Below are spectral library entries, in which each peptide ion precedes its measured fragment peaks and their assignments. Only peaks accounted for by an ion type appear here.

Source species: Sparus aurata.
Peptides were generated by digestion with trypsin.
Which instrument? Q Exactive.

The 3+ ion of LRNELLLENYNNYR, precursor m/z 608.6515
136.075 34 immonium Y
175.118 26 y1+
338.181 21 y2+
513.277 68 b4+
566.269 39 y4+
626.361 100 b5+
729.331 37 y5+
739.443 96 b6+
826.349 37 y6-NH3+
843.372 63 y6+
955.389 37 y7-NH3+
972.414 83 y7+
981.567 27 b8+
Posterior probability: 0.99